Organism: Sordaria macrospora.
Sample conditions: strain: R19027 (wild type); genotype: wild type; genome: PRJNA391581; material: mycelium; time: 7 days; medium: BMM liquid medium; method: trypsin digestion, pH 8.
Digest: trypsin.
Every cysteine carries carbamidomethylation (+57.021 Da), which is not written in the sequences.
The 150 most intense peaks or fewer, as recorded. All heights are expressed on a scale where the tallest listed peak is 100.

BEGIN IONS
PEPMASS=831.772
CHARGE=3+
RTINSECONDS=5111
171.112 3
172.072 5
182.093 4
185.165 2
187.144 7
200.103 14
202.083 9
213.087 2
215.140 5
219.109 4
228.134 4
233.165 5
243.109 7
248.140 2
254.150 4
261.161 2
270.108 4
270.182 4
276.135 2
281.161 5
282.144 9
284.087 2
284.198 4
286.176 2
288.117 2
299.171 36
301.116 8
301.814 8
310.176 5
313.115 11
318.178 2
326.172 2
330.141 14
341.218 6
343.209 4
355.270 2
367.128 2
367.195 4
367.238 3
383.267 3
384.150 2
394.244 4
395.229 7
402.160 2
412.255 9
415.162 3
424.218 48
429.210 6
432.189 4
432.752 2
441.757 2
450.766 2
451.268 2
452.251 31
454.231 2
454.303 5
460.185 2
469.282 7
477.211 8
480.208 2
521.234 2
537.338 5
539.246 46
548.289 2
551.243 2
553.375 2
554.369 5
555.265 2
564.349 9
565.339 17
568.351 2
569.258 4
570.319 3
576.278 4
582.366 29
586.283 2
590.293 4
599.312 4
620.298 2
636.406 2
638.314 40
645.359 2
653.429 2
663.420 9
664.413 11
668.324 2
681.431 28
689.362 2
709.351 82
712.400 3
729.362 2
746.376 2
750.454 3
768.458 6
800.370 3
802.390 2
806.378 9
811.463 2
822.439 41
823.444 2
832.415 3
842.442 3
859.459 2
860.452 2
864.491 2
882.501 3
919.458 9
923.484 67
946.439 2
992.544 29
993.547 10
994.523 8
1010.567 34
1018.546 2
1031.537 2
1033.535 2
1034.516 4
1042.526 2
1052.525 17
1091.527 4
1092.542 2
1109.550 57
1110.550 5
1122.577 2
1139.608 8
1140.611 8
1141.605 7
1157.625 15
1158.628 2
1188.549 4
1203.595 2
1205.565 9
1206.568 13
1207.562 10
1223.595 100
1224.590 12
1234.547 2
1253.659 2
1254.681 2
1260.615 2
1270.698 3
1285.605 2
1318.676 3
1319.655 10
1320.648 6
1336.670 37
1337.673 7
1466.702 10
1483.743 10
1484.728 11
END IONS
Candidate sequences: {"QAVLGLVSNQFINGETLAVDGGYK": "99%"}
Theoretical neutral mass: 2492.2911 Da
Intensity explained: 84%
Bonds covered: 21 of 23
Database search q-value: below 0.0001
Species: Sordaria macrospora
Cleavage: one end was not made by the enzyme
Fragment annotation:
ion	m/z
AV internal	171.11
NG internal	172.07
b2-H2O	182.09
TL-CO internal	187.14
b2	200.10
SN internal	202.08
TL internal	215.14
IN internal	228.13
FI-CO internal	233.17
NQ internal	243.11
QF-CO internal	248.14
FI internal	261.16
GET-H2O internal	270.11
VLG internal	270.18
QF internal	276.14
b3-H2O	281.16
b3-NH3	282.14
AVL internal	284.20
TLA internal	286.18
GET internal	288.12
b3	299.17
NGE internal	301.12
y2	310.18
SNQ internal	330.14
AVLG internal	341.22
y3	367.20
VLGL internal	383.27
b4-H2O	394.24
b4-NH3	395.23
NGET internal	402.16
b4	412.26
y4	424.22
VSNQ internal	429.21
b5-H2O	451.27
b5-NH3	452.25
b5	469.28
SNQF internal	477.21
y5-H2O	521.23
y5	539.25
a6	554.37
b6-H2O	564.35
b6-NH3	565.34
b6	582.37
y6-H2O	620.30
y6	638.31
b7-H2O	663.42
b7	681.43
y7	709.35
b8-H2O	750.45
b8	768.46
y8	822.44
y8 M+1	823.44
b9-H2O	864.49
b9	882.50
y9	923.48
b10-H2O	992.54
b10-H2O M+1	993.55
b10	1010.57
y10-H2O	1034.52
y10	1052.53
y11-H2O	1091.53
y11	1109.55
y11 M+1	1110.55
b11-H2O	1139.61
b11-NH3	1140.61
b11-NH3 M+1	1141.61
b11	1157.63
b11 M+1	1158.63
y12-H2O	1205.57
y12-NH3	1206.57
y12-NH3 M+1	1207.56
y12	1223.60
y12 M+1	1224.59
y13-H2O	1318.68
y13-NH3	1319.66
y13-NH3 M+1	1320.65
y13	1336.67
y13 M+1	1337.67
y14-NH3	1466.70
y14	1483.74